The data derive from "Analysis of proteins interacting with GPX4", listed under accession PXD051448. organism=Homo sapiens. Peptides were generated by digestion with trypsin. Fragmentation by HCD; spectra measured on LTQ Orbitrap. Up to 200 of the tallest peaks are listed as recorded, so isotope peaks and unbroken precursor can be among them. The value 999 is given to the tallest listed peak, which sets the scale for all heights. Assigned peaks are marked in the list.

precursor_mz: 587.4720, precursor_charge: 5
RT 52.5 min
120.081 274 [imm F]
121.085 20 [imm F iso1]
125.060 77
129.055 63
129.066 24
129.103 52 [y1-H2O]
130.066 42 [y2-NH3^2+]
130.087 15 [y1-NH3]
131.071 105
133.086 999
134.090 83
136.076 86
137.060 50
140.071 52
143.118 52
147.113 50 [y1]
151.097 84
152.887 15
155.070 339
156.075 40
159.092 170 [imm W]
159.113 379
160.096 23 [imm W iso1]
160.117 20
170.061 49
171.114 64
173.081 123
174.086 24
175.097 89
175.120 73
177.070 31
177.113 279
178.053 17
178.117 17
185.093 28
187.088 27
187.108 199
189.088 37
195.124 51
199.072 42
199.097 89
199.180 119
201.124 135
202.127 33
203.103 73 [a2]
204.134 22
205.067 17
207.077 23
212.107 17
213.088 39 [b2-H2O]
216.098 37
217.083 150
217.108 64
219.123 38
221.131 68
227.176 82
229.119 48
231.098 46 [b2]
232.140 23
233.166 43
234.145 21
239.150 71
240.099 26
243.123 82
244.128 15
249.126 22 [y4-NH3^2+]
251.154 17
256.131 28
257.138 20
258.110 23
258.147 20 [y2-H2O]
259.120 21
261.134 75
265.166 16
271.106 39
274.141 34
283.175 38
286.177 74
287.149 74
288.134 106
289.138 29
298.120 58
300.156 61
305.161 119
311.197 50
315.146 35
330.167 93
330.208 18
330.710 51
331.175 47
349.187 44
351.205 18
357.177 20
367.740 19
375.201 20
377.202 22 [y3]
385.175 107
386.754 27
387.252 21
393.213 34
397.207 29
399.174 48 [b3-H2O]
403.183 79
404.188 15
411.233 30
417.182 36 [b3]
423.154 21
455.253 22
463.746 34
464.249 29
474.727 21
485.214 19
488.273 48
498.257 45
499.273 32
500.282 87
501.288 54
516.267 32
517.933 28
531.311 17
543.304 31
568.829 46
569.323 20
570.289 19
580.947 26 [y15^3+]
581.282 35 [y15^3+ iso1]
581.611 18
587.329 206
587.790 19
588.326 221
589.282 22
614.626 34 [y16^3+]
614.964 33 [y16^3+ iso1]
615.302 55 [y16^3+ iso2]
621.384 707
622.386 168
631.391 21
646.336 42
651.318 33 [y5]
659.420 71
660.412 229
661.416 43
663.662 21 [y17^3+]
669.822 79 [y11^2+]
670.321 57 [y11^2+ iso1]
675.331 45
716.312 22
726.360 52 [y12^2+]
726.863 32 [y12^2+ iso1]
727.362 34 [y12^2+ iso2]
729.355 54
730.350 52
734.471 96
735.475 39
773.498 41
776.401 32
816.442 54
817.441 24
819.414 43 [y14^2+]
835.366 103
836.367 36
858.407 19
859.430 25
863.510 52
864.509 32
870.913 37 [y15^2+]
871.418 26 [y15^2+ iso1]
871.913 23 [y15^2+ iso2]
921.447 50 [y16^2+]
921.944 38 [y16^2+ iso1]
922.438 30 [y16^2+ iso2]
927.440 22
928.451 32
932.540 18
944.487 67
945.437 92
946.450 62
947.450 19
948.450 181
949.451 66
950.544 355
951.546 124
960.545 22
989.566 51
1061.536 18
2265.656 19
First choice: ETWQQGNTFTCSVLHEGLHNHHTEK (prob. 0.75)